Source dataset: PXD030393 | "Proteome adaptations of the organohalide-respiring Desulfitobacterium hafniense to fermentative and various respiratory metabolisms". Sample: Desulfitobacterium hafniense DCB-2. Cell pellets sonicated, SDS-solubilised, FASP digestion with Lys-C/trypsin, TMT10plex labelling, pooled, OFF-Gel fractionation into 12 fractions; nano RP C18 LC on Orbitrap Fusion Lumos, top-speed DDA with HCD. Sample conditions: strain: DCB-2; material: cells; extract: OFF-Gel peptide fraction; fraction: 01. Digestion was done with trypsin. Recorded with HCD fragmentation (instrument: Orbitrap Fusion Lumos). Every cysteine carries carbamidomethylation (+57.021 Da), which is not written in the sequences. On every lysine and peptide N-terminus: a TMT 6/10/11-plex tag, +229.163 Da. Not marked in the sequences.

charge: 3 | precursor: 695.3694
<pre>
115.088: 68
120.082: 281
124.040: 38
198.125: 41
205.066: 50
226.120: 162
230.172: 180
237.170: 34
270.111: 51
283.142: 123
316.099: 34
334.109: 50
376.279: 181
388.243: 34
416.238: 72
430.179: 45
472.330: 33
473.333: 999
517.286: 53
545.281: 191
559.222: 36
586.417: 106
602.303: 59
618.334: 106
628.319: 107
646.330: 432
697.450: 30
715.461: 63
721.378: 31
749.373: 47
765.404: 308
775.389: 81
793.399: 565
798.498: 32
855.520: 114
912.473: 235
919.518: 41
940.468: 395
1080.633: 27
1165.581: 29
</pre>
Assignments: y2 = 473.333; b5 = 793.399; b4 = 646.330; b6 = 940.468; a5 = 765.404; imm(F) = 120.082; a6 = 912.473; b3 = 545.281; y1 = 376.279; whole tag = 230.172; int. PQ = 226.120; int. PQG = 283.142; y6-CH4SO = 855.520; b4-H2O = 628.319; a4 = 618.334; y3 = 586.417; b5-H2O = 775.389; b2 = 416.238; y4 = 715.461; a3 = 517.286; int. GM[+15.9949]E = 334.109; int. GM[+15.9949] = 205.066; int. PQGM[+15.9949] = 430.179; y6 = 919.518; int. PQ-CO = 198.125; int. PQGM[+15.9949]E = 559.222; y2(2+) = 237.170; int. GM[+15.9949]E-H2O = 316.099; a2 = 388.243; y5-CH4SO = 798.498; y4-H2O = 697.450; b8 = 1165.581; y8-CH4SO = 1080.633
Hits:
- GEETFFPQGM[+15.9949]ELPK (confident, 99%)
Mods: oxidation on M10 | Elemental formula: C89[13C]8H148N18[15N]2O28S | Theoretical neutral mass: 2083.0702 Da | Matched intensity: 94% | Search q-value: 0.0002 | Taxon: Desulfitobacterium hafniense | Residues the ladder does not order: G1-E2, P7-Q8, G9-M10